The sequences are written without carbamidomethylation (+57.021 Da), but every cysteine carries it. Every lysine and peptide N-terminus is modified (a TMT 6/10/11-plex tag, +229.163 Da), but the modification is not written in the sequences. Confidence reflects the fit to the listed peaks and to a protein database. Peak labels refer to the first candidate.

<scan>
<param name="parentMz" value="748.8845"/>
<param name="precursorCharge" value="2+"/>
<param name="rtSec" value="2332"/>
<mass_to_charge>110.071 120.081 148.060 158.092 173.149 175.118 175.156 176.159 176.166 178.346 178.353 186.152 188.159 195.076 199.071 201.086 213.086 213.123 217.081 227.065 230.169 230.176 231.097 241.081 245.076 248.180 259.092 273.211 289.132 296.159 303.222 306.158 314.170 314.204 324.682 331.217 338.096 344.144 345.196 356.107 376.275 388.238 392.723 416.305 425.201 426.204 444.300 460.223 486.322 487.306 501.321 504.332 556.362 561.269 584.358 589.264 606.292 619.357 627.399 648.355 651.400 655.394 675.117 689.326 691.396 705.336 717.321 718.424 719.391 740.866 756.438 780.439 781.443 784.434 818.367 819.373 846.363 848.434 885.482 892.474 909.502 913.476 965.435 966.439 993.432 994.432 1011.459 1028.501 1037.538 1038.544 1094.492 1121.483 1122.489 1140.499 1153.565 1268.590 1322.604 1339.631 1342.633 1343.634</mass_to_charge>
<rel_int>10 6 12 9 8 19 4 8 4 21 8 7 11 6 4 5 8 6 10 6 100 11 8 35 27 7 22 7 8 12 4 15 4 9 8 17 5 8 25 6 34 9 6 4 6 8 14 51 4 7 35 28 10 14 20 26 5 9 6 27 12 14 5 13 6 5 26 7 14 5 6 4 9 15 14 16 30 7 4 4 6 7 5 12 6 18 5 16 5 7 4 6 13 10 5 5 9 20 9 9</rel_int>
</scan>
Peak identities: 120.081 is Imm-F | 230.169 is cleaved tag | 345.196 is b1 | 376.275 is y1 | 460.223 is b2 | 486.322 is y2-H2O | 487.306 is y2-NH3 | 504.332 is y2 | 561.269 is a3 | 589.264 is b3 | 651.400 is y3 | 689.326 is a4 | 717.321 is b4 | 780.439 is y4 | 818.367 is a5 | 846.363 is b5 | 965.435 is a6 | 993.432 is b6 | 1037.538 is y6 | 1121.483 is b7
Interpretation: DDEQEFQK
Est. probability: 99%
Also possible: -
Modified residues: only the fixed ones | Calculated monoisotopic mass: 1495.7560 Da | Precursor error: -1.1 ppm | Share of listed intensity explained: 34% | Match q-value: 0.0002 | Protein match: Guanylate-binding protein 3 (Gbp3, Q61107) | Residues: 368-375 | Protein's organism: Mus musculus | Precursor neutral mass: 1495.754 Da | Order not fixed by the main ion series: none

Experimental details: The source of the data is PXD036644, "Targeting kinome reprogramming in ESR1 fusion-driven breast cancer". The study covers Homo sapiens and Mus musculus. Experimental condition: material: patient-derived xenograft tumor; clinical group: ER-positive breast cancer; fraction: 04. The peptides come from proteins digested with trypsin. MS/MS on LTQ Orbitrap, fragmentation by HCD.